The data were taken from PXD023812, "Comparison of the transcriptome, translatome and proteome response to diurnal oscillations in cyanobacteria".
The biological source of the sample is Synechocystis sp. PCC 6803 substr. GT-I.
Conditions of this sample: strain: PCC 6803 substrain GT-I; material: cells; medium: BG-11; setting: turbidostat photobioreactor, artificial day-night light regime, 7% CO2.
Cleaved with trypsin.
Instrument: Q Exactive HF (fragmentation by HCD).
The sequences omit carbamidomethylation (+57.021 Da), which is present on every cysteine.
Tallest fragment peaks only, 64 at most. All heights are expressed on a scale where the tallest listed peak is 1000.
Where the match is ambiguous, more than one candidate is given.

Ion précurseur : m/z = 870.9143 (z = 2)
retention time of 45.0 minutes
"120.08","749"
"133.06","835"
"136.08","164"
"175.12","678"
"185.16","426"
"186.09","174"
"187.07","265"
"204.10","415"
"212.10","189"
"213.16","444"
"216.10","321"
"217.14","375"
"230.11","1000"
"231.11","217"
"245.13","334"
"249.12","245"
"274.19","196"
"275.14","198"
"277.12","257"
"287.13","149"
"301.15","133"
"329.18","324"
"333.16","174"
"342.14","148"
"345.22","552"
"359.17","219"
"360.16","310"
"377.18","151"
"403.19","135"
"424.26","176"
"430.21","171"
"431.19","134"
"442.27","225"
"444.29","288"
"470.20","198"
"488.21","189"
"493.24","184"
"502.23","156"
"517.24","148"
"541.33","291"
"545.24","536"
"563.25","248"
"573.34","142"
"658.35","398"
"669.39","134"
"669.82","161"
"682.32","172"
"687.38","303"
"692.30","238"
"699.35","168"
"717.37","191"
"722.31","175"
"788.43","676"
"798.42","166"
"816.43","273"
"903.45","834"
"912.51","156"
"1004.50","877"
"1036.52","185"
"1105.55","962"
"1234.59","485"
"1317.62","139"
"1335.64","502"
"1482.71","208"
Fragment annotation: 133.06 y1, 204.10 y2, 275.14 y3, 403.19 y4, 245.13 b2, 430.21 b4, 517.24 b5, 717.37 b7, 816.43 b8, 1036.52 b10, 186.09 y2-H2O, 187.07 y2-NH3, 699.35 b7-H2O, 798.42 b8-H2O, 217.14 a2, 301.15 int(TQA), 431.19 int(SNTQ), 136.08 Y immonium
Peptide: MLGQSSLVGYSNTQAAN
Probability correct: 99%
Also possible: -
Modified residues: none
Elemental formula: C72H117N21O27S
Calculated mass: 1739.8148 Da
Precursor mass error: -0.5 ppm
Explained intensity: 22%
Backbone bonds with an ion: 10 of 16
Source protein: Phycobilisome 8.9 kDa linker polypeptide, phycocyanin-associated, rod (cpcD, P73202)
Location: 1-17
Neutral mass: 1739.814 Da
Residues whose order the peaks leave open: M1-L2, G3-Q4, S6-L7, G9-Y10, S11-T13